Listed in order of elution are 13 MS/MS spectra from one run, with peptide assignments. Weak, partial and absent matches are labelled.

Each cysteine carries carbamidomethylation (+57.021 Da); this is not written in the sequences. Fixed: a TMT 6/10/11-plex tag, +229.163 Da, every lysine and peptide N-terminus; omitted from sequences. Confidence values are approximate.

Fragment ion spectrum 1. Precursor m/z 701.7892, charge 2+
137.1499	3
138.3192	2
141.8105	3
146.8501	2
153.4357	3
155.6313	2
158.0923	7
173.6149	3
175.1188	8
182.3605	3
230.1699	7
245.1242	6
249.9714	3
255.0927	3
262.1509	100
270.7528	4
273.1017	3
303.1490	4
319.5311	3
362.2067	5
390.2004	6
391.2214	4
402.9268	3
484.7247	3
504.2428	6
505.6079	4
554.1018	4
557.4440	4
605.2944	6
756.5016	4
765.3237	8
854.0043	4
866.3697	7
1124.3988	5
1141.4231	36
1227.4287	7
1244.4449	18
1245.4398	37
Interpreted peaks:
y1 +R	175.1188
y2 +S	262.1509
b1 +C	390.2004
b2 +N	504.2428
b3 +T	605.2944
b4 +C	765.3237
b5 +T	866.3697
b7 +CD	1141.4231
y1-17	158.0923
y2-17	245.1242
b7-17	1124.3988
a1	362.2067
intact tag	230.1699
Suggested sequence: CNTCTCDSR
Probability: 99%
Chemical formula: C48[13C]4H88N17[15N]O21S3
Protein: Mucin-5AC (MUC5AC, P98088)
Taxon: Homo sapiens
Order not shown by the fragments: C6-D7

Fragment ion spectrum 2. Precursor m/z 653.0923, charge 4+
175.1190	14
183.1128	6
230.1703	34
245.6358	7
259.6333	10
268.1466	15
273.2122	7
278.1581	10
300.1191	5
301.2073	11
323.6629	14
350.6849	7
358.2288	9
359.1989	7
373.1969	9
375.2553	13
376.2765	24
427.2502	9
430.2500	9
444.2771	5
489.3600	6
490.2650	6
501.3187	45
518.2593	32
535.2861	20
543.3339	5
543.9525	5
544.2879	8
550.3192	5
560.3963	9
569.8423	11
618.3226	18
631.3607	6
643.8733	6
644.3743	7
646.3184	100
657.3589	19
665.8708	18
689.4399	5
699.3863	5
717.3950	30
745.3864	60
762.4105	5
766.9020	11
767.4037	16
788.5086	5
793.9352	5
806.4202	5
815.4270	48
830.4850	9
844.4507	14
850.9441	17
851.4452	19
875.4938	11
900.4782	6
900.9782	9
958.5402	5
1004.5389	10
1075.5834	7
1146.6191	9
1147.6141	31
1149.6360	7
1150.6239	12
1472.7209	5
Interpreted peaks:
y1 +K	376.2765
y2 +I	489.3600
y3 +A	560.3963
y4 +E	689.4399
y5 +V	788.5086
y7(2+) +GR	501.3187
b1 +A	301.2073
b2 +G	358.2288
b3 +C	518.2593
b4 +Q	646.3184
b5 +V	745.3864
b6 +V	844.4507
y8-17(2+)	550.3192
a1	273.2122
a3	490.2650
a4	618.3226
a5	717.3950
internal-PSD	300.1191
intact tag	230.1703
Suggested sequence: AGCQVVAPSDM(ox)MDGRVEAIK via the M+1 peak
Probability: 45%
Not ruled out: AGCQVVAPSDMM(ox)DGRVEAIK via the M+1 peak 35%; AGCQVVAP(ox)SDMMDGRVEAIK via the M+1 peak 5%
Too few site-determining ions to place the modification firmly.
Protein: Delta-aminolevulinic acid dehydratase (ALAD, P13716)
Taxon: Homo sapiens

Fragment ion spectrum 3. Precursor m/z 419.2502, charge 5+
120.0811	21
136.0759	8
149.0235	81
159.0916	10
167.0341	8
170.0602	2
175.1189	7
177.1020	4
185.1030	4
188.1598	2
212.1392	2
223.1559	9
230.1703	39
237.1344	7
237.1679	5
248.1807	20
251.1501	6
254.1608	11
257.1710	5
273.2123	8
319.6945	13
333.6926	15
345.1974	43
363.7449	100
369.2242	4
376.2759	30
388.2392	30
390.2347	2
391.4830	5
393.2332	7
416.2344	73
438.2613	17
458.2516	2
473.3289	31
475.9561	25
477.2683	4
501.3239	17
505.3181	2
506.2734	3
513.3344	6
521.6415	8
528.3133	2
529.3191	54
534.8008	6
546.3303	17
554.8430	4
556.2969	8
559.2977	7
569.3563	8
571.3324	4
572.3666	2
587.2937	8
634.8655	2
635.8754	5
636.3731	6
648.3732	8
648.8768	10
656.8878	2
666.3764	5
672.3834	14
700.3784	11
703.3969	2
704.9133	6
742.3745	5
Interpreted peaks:
y1 +K	376.2759
y2 +P	473.3289
y2(2+)	237.1679
y4(2+) +PR	363.7449
y7(2+) +PRE	554.8430
y9(2+) +GF	656.8878
y9(3+)	438.2613
y10(3+) +L	475.9561
y11(3+) +H	521.6415
b1 +D	345.1974
b2 +A	416.2344
b3 +L	529.3191
b4 +H	666.3764
b4(2+)	333.6926
b5(2+) +L	390.2347
y7-17(2+)	546.3303
y10-17(2+)	704.9133
b4-18	648.3732
a2	388.2392
a3	501.3239
internal-LH-28	223.1559
internal-LH	251.1501
internal-PR	254.1608
internal-GFPR	458.2516
immonium F	120.0811
intact tag	230.1703
Suggested sequence: DALHLGFPREPRPK via the M+1 peak
Probability: 99%
Chemical formula: C90[13C]8H157N25[15N]2O23
Protein: mRNA decay activator protein ZFP36L2 (ZFP36L2, P47974)
Taxon: Homo sapiens
Order not shown by the fragments: G6-F7, P8-E10, P11-R12

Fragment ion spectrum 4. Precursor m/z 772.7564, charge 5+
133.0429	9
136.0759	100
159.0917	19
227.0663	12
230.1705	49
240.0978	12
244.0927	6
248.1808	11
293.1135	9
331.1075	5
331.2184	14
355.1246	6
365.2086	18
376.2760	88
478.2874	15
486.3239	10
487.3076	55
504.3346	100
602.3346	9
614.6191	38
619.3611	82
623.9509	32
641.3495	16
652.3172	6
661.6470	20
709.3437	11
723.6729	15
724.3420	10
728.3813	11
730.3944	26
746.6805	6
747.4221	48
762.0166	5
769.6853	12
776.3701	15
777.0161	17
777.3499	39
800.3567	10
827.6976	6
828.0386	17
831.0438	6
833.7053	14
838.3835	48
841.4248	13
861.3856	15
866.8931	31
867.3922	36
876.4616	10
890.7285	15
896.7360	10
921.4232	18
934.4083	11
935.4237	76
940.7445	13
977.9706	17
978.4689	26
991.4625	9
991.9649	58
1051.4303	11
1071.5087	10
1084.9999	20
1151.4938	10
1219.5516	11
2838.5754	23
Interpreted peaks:
y1 +K	376.2760
y2 +Q	504.3346
y3 +D	619.3611
y4 +Q	747.4221
y5 +E	876.4616
b1 +T	331.2184
b2 +F	478.2874
b3 +Y	641.3495
b4 +S	728.3813
b8	1219.5516
b12(2+)	838.3835
b13(2+) +G	866.8931
b14(2+) +H	935.4237
b14(3+)	623.9509
b15(2+) +L	991.9649
b15(3+)	661.6470
b16(2+) +W	1084.9999
b16(3+)	723.6729
b17(3+) +C	777.0161
y2-18	486.3239
y2-17	487.3076
y3-17	602.3346
y4-17	730.3944
y4-18(2+)	365.2086
internal-QD	244.0927
internal-YE	293.1135
immonium C(cam)	133.0429
immonium Y	136.0759
immonium W	159.0917
intact tag	230.1705
b17(3+) isotope	777.3499
b13(2+) isotope	867.3922
Suggested sequence: TFYSCTTEGRQDGHLWCSTTSNYEQDQK via the M+2 peak
Probability: 90%
Not ruled out: TFYSCTTEGRQDGHLWCSTTSN(deam)YEQDQK via the M+1 peak 5%
A deamidated peptide is hard to tell from a heavier isotope of the unmodified one.
Chemical formula: C158[13C]8H247N43[15N]2O57S2
Protein: Fibronectin (FN1, P02751)
Taxon: Homo sapiens
Order not shown by the fragments: C5-E8, G9-D12, S18-Y23

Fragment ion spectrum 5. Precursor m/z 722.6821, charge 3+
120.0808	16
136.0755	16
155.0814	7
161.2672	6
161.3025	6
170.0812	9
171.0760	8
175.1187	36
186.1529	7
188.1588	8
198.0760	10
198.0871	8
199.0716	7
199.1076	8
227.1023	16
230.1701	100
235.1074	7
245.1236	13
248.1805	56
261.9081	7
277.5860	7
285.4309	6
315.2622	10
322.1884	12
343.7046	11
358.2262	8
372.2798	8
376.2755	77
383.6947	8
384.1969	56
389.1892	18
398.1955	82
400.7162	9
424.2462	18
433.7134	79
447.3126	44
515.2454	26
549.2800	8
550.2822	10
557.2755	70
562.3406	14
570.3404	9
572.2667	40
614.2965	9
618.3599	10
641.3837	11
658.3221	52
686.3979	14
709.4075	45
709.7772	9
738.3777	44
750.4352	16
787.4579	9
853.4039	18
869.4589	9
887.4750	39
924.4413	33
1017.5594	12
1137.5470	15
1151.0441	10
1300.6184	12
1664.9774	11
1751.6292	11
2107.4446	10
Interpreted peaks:
y1 +R	175.1187
y6	738.3777
y7 +D	853.4039
y8 +A	924.4413
y10 +NV	1137.5470
y11 +Y	1300.6184
b3 +PDD	557.2755
b4 +T	658.3221
b5(2+) +H	398.1955
b6(2+) +A	433.7134
b7(2+) +Y	515.2454
b8(2+) +N	572.2667
y2-17	245.1236
b5-18(2+)	389.1892
internal-AY	235.1074
immonium F	120.0808
immonium Y	136.0755
intact tag	230.1701
Suggested sequence: PDDTHAYNVADFESLSR
Probability: 99%
Chemical formula: C91[13C]4H141N24[15N]O33
Protein: Collagen alpha-1(XII) chain (COL12A1, Q99715)
Taxon: Homo sapiens
Order not shown by the fragments: P1-D3, F12-S16

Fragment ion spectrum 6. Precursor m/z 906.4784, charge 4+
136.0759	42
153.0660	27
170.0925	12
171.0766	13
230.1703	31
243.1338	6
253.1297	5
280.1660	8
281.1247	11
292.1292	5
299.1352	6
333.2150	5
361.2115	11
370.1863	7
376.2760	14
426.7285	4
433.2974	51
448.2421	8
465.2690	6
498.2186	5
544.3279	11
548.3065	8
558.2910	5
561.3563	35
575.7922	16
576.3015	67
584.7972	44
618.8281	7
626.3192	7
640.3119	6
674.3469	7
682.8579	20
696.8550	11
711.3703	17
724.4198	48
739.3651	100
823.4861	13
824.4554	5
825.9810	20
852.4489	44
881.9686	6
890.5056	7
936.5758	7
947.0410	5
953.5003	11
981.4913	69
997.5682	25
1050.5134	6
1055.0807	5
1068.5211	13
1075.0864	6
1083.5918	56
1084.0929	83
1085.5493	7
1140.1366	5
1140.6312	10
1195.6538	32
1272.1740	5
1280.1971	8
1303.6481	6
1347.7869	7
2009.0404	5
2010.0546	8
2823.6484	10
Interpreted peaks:
y1 +K	376.2760
y2 +G	433.2974
y3 +Q	561.3563
y4 +Y	724.4198
y5 +V	823.4861
y6 +L	936.5758
y11	1347.7869
y13(2+) +FR	825.9810
y14(2+) +E	890.5056
y15(2+) +I	947.0410
y16(2+) +T	997.5682
y17(2+) +D	1055.0807
y18(2+) +G	1083.5918
y19(2+) +I	1140.1366
b1 +M	361.2115
b2 +S	448.2421
b3 +Q	576.3015
b4 +Y	739.3651
b5 +L	852.4489
b6 +E	981.4913
b7 +S	1068.5211
y3-17	544.3279
y18-17(2+)	1075.0864
y20-17(2+)	1195.6538
b3-18	558.2910
b7-18	1050.5134
a1	333.2150
a3	548.3065
a4	711.3703
a5	824.4554
a6	953.5003
internal-LE	243.1338
internal-QY	292.1292
internal-GPSG	299.1352
immonium Y	136.0759
intact tag	230.1703
y18(2+) isotope	1084.0929
y19(2+) isotope	1140.6312
Suggested sequence: MSQYLESM(ox)QIGDTIEFRGPSGLLVYQGK via the M+1 peak
Probability: 90%
Chemical formula: C155[13C]8H259N37[15N]2O49S2
Protein: NADH-cytochrome b5 reductase 3 (CYB5R3, P00387)
Taxon: Homo sapiens
Order not shown by the fragments: M8-Q9, F16-R17, G18-L22

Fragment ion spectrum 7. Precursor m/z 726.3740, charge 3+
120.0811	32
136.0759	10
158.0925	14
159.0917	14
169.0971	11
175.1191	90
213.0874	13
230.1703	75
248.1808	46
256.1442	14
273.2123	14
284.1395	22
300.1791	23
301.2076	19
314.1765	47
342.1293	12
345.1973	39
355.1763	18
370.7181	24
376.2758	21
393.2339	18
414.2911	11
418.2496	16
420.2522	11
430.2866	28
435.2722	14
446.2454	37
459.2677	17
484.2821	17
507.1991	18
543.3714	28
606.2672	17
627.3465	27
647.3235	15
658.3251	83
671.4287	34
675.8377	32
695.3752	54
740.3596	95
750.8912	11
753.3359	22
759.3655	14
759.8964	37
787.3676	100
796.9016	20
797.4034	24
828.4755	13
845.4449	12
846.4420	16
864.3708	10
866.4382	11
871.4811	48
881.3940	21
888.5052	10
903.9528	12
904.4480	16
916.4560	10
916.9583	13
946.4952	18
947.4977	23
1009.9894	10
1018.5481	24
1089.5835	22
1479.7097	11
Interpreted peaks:
y1 +R	175.1191
y3 +FL	435.2722
y7	888.5052
y11(2+)	695.3752
y12(2+) +E	759.8964
y15(2+) +TPD	916.4560
b1 +D	345.1973
b2 +T	446.2454
b4 +PD	658.3251
b5 +E	787.3676
y1-17	158.0925
y7-17	871.4811
y8-17	1018.5481
y9-17	1089.5835
y12-18(2+)	750.8912
a2	418.2496
internal-PDE	342.1293
internal-PWA	355.1763
immonium F	120.0811
immonium W	159.0917
intact tag	230.1703
y15(2+) isotope	916.9583
Suggested sequence: DTPDEPWAFPAREFLR via the M+1 peak
Probability: 90%
Chemical formula: C98[13C]4H147N24[15N]O28
Protein: Staphylococcal nuclease domain-containing protein 1 (SND1, Q7KZF4)
Taxon: Homo sapiens
Order not shown by the fragments: P3-D4, P6-F9, P10-E13, F14-L15

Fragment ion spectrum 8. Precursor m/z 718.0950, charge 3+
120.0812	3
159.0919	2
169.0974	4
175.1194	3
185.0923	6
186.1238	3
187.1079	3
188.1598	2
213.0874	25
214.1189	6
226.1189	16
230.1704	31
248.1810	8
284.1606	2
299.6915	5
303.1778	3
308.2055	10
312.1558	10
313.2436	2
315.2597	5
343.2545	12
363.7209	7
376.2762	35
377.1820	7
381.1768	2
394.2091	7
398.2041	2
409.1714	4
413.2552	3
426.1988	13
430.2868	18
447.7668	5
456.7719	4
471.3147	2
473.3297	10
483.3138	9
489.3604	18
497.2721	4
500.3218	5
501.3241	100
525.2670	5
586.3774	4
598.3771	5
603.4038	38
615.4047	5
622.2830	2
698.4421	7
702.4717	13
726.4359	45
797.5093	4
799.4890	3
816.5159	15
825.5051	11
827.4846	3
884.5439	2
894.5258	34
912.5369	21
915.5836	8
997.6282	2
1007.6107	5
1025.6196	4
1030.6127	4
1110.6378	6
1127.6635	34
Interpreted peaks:
y1 +K	376.2762
y2 +L	489.3604
y3 +N	603.4038
y4 +V	702.4717
y5 +N	816.5159
y6 +V	915.5836
y7 +D	1030.6127
y8 +P	1127.6635
b1 +I	343.2545
b2 +S	430.2868
b3 +A	501.3241
b4 +P	598.3771
b5 +Q	726.4359
b6 +V	825.5051
b7 +S	912.5369
b8 +I	1025.6196
y3-17	586.3774
y5-17	799.4890
y8-17	1110.6378
b3-18	483.3138
b7-18	894.5258
b8-18	1007.6107
a1	315.2597
a3	473.3297
a5	698.4421
a6	797.5093
a7	884.5439
a8	997.6282
internal-AP	169.0974
internal-PD-28	185.0923
internal-VN-28	186.1238
internal-VS	187.1079
internal-PD	213.0874
internal-VN	214.1189
internal-PQ	226.1189
internal-PDV	312.1558
internal-PDVN	426.1988
internal-PDVNV	525.2670
intact tag	230.1704
Suggested sequence: ISAPQVSIPDVNVNLK
Probability: 99%
Chemical formula: C91[13C]8H168N22[15N]2O28
Protein: Neuroblast differentiation-associated protein AHNAK (AHNAK, Q09666)
Taxon: Homo sapiens
Order not shown by the fragments: none

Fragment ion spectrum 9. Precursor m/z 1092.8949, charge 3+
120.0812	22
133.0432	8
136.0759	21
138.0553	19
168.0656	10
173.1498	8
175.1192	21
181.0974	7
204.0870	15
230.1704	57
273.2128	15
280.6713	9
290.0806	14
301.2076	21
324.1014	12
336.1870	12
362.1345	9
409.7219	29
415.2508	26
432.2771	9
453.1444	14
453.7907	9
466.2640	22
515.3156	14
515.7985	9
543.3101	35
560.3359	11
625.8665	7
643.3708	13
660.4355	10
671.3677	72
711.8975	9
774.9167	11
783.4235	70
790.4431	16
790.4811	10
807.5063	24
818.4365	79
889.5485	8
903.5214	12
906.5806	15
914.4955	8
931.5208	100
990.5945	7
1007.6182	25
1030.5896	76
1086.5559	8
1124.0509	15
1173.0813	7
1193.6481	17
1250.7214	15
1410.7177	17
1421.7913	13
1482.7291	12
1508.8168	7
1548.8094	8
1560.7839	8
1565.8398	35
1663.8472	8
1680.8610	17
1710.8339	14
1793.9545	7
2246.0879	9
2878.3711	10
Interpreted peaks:
y1 +R	175.1192
y3 +QK	660.4355
y4 +F	807.5063
y5 +V	906.5806
y5(2+)	453.7907
y6 +T	1007.6182
y8 +GW	1250.7214
y8(2+)	625.8665
y10 +GN	1421.7913
y11 +S	1508.8168
y12 +G	1565.8398
y12(2+)	783.4235
y13 +D	1680.8610
y14 +I	1793.9545
y17 +YCE	2246.0879
y18(2+) +V	1173.0813
b1 +A	301.2076
b2 +N	415.2508
b3 +Q	543.3101
b4 +Q	671.3677
b5 +F	818.4365
b6 +L	931.5208
b7 +V	1030.5896
b8 +Y	1193.6481
b10 +CE	1482.7291
b12 +ID	1710.8339
y4-17	790.4811
y5-17	889.5485
y6-17	990.5945
y12-17	1548.8094
y12-17(2+)	774.9167
y13-17	1663.8472
b6-17	914.4955
a1	273.2128
a3	515.3156
a4	643.3708
a5	790.4431
a6	903.5214
p-18(3+)	1086.5559
internal-CE	290.0806
internal-YC	324.1014
internal-YCE	453.1444
immonium F	120.0812
immonium C(cam)	133.0432
immonium Y	136.0759
intact tag	230.1704
Suggested sequence: ANQQFLVYCEIDGSGNGWTVFQKR via the M+1 peak
Probability: 99%
Chemical formula: C141[13C]8H225N37[15N]2O42S
Protein: Fibrinogen gamma chain (FGG, P02679)
Taxon: Homo sapiens
Order not shown by the fragments: C9-E10, G15-N16, G17-W18, Q22-K23

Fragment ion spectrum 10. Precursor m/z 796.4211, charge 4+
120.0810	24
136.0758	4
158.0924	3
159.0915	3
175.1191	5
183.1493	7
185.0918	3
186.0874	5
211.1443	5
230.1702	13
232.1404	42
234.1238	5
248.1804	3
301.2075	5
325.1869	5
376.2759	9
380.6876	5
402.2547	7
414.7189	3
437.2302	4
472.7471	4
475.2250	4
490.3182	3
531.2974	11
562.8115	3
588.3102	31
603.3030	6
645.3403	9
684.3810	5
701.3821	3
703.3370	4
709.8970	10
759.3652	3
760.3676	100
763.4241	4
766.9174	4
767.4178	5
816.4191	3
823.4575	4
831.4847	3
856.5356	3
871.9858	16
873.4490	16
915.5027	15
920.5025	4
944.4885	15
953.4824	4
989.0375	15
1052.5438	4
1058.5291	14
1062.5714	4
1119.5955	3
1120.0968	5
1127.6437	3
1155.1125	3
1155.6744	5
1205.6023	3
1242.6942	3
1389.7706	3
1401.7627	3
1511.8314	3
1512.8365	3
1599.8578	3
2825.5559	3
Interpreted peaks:
y1 +R	175.1191
y2 +G	232.1404
y5 +GAD	475.2250
y6 +I	588.3102
y7 +D	703.3370
y8 +I	816.4191
y9 +H	953.4824
y10 +V	1052.5438
y13(2+) +PIR	709.8970
y14(2+) +N	766.9174
y15(2+) +L	823.4575
y16(2+) +P	871.9858
y17(2+) +S	915.5027
y18(2+) +F	989.0375
y19(2+) +F	1062.5714
y20(2+) +N	1119.5955
y21(2+) +A	1155.1125
b1 +A	301.2075
b2 +T	402.2547
b3 +E	531.2974
b4 +N	645.3403
b5 +D	760.3676
b6 +I	873.4490
b7 +A	944.4885
b8 +N	1058.5291
b9 +F	1205.6023
y1-17	158.0924
y13-17	1401.7627
y13-17(2+)	701.3821
internal-PL-28	183.1493
internal-SP	185.0918
internal-AN	186.0874
internal-PL	211.1443
internal-PLN	325.1869
immonium F	120.0810
intact tag	230.1702
y14(2+) isotope	767.4178
y20(2+) isotope	1120.0968
Suggested sequence: ATENDIANFFSPLNPIRVHIDIGADGR via the M+1 peak
Probability: 99%
Chemical formula: C138[13C]4H222N39[15N]O43
Protein: Heterogeneous nuclear ribonucleoprotein H3 (HNRNPH3, P31942)
Taxon: Homo sapiens
Order not shown by the fragments: P15-R17, G23-D25

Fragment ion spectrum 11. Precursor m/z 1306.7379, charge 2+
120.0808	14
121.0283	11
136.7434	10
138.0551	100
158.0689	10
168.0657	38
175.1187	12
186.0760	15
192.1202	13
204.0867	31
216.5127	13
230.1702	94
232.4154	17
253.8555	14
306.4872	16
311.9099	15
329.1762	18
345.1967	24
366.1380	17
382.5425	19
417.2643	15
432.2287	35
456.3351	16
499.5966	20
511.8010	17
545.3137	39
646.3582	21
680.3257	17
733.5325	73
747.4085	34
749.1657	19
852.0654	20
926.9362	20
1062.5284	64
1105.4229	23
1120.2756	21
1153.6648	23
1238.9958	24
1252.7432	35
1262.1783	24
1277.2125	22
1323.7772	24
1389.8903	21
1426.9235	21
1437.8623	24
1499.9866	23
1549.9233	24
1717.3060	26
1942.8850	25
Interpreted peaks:
y2 +KK	733.5325
y6	1153.6648
y7 +V	1252.7432
y8 +A	1323.7772
y10 +IL	1549.9233
b1 +D	345.1967
b2 +S	432.2287
b3 +I	545.3137
b4 +T	646.3582
b5 +T	747.4085
b7 +WE	1062.5284
intact tag	230.1702
Suggested sequence: DSITTWEILAVSMSDKK via the M+1 peak
Probability: 99%
Chemical formula: C108[13C]12H198N23[15N]3O35S
Protein: Complement C3 (C3, P01024)
Taxon: Homo sapiens
Order not shown by the fragments: W6-E7, S12-D15

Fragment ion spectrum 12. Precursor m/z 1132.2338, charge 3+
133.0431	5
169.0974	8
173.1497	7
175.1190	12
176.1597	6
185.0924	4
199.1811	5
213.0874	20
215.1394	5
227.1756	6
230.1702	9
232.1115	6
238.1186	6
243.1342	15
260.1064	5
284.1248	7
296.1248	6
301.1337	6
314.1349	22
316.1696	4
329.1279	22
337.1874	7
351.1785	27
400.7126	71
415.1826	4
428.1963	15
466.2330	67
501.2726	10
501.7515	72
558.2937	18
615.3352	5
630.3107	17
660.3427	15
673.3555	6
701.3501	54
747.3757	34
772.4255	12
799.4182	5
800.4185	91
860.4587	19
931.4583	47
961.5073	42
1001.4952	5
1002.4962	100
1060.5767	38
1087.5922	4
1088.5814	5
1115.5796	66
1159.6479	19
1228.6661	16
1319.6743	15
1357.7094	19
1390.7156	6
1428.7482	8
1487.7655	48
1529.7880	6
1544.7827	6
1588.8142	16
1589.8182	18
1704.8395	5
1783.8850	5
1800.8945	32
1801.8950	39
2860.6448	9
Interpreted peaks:
y1 +R	175.1190
y6	660.3427
y7 +S	747.3757
y8 +L	860.4587
y9 +T	961.5073
y10 +V	1060.5767
y11 +V	1159.6479
y12 +C	1319.6743
y13 +A	1390.7156
y14 +P	1487.7655
y15 +T	1588.8142
y17 +PD	1800.8945
b7-64	931.4583
b8-64	1002.4962
b9-64	1115.5796
b10-64	1228.6661
b11-64	1357.7094
b12-64	1428.7482
b13-64	1529.7880
internal-TPD-18	296.1248
internal-TPD	314.1349
internal-PAC	329.1279
internal-TPDT	415.1826
internal-PACV	428.1963
immonium C(cam)	133.0431
intact tag	230.1702
y15 isotope	1589.8182
y17 isotope	1801.8950
Suggested sequence: MGMEAVM(ox)ALLEATPDTPACVVTLSGNQSVR via the M+1 peak
Probability: 45%
Not ruled out: MGM(ox)EAVMALLEATPDTPACVVTLSGNQSVR via the M+1 peak 25%; M(ox)GMEAVMALLEATPDTPACVVTLSGNQSVR via the M+1 peak 20%
Too few site-determining ions to place the modification firmly.
Protein: ATP-dependent 6-phosphofructokinase, liver type (PFKL, P17858)
Taxon: Homo sapiens

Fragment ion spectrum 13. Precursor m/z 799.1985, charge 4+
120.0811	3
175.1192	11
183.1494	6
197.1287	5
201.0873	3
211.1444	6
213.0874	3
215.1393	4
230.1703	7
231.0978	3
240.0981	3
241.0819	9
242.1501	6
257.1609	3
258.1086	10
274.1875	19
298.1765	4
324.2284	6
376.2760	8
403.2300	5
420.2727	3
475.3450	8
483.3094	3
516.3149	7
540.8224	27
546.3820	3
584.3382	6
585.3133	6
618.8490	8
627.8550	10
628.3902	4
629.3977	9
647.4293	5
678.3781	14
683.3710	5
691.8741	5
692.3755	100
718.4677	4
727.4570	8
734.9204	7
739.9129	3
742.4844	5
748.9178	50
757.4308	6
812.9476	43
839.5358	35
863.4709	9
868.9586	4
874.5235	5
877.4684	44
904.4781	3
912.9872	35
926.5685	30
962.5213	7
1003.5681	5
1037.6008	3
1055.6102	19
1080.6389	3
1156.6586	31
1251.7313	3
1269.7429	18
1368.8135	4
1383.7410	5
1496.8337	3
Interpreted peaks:
y1 +R	175.1192
y2 +V	274.1875
y3 +E	403.2300
y4 +L	516.3149
y5 +L	629.3977
y6 +L	742.4844
y7 +P	839.5358
y7(2+)	420.2727
y8 +S	926.5685
y9 +E	1055.6102
y10 +T	1156.6586
y11 +L	1269.7429
y12 +V	1368.8135
b7(2+)	483.3094
b8 +D	1080.6389
b8(2+)	540.8224
b9(2+) +S	584.3382
b10(2+) +S	627.8550
b11 +E	1383.7410
b11(2+)	692.3755
b12 +L	1496.8337
b12(2+)	748.9178
b13(2+) +Q	812.9476
b14(2+) +E	877.4684
b15(2+) +A	912.9872
b16(2+) +V	962.5213
y2-17	257.1609
y9-18	1037.6008
y11-18	1251.7313
b10-18(2+)	618.8490
b11-18(2+)	683.3710
b12-18(2+)	739.9129
b14-17(2+)	868.9586
b15-17(2+)	904.4781
internal-PL-28	183.1494
internal-LT-18	197.1287
internal-EA	201.0873
internal-PL	211.1444
internal-TE-18	213.0874
internal-LT	215.1393
internal-TE	231.0978
internal-QE-18	240.0981
internal-LQ	242.1501
internal-QE	258.1086
internal-SPL	298.1765
internal-PLL	324.2284
intact tag	230.1703
Suggested sequence: VNGRPLVDSSELQEAVLTESPLLLEVR via the M+1 peak
Probability: 99%
Chemical formula: C137[13C]4H239N36[15N]O46
Protein: Serine protease HTRA3 (HTRA3, P83110)
Taxon: Homo sapiens
Order not shown by the fragments: V1-V7

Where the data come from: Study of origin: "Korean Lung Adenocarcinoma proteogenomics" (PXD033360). organism=Homo sapiens. Experimental condition: material: lung tissue; clinical group: never-smoker lung adenocarcinoma without EGFR or ALK alteration; extract: tryptic peptides, high-pH reversed-phase fraction, global proteome; fraction: 12. Proteolytic enzyme: trypsin. Instrument used: Q Exactive. Fragmentation used: HCD.